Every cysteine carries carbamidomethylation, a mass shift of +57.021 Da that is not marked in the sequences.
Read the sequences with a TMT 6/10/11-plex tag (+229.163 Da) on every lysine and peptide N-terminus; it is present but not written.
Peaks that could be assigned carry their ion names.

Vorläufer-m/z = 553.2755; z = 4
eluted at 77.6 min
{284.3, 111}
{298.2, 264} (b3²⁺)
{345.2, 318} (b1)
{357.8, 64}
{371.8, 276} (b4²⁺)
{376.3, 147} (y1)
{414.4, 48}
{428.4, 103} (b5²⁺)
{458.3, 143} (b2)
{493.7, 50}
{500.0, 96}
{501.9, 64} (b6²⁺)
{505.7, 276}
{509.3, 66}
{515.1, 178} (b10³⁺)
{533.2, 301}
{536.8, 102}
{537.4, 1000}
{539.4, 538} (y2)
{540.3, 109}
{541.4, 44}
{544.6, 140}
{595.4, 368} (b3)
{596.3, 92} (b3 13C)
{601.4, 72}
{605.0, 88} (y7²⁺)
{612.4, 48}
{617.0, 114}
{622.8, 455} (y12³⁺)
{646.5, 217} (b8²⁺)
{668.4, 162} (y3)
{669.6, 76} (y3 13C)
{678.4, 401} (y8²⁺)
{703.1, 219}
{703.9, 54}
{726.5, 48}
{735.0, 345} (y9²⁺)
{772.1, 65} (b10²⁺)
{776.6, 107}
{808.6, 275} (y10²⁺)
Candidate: DLHFLM[+15.9949]ECNHEYK
P(correct): 99%
Mods: oxidation on M6
Calculated monoisotopic mass: 2209.0702 Da
Precursor error: +1.2 ppm
Bonds covered: 10 of 12
Protein: Sorting nexin-9 (SNX9, Q9Y5X1)
Location: 485-497
Neutral mass: 2209.073 Da
Residues the ladder does not order: E7-C8, N9-H10

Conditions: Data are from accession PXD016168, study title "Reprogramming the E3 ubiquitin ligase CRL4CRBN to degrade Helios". Origin (species): Homo sapiens. Conditions of this sample: run type: fraction series; strain: Jurkat; material: cells; health: T-cell acute lymphoblastic leukemia cell line; time: 4 hours; tmt channels: vehicle (DMSO) x3, ALV1 1 µM, ALV2 1 µM; fraction: 24. Cleavage enzyme: trypsin. These are CID spectra acquired on Orbitrap Fusion Lumos. Fragment m/z values are accurate only to about 0.5.